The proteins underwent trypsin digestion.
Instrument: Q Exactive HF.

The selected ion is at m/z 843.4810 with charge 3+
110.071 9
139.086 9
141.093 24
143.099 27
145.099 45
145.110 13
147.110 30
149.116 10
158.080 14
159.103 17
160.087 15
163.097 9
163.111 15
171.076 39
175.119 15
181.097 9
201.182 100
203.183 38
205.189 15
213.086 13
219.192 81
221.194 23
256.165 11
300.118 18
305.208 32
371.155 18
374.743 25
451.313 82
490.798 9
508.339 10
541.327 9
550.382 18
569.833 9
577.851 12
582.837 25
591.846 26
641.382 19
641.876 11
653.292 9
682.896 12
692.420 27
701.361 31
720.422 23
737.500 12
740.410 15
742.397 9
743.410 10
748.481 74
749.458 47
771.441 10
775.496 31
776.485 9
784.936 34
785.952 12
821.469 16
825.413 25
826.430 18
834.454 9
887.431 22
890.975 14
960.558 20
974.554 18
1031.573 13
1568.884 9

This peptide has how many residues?
Length: 15 residues.

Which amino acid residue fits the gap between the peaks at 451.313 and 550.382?
gap=99.069; residue=valine (V); residue mass=99.068

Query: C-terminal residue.
K (lysine).

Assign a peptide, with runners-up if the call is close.
[+304.2054]-K[+304.2054]NETTVTGEPDPTVK[+304.2054] - very strong, 99%

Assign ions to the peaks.
451.313 y1, 550.382 y2, 748.481 y4, 374.743 y4^2, 960.558 y6, 737.500 b1, 490.798 b3^2, 541.327 b4^2, 591.846 b5^2, 641.382 b6^2, 720.422 b8^2, 1568.884 b9, 784.936 b9^2, 890.975 b11^2, 582.837 b5-H2O^2, 682.896 b7-H2O^2, 305.208 intact tag

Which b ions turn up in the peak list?
b1, b3, b4, b5, b6, b8, b9 and b11.

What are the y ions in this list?
y1, y2, y4 and y6.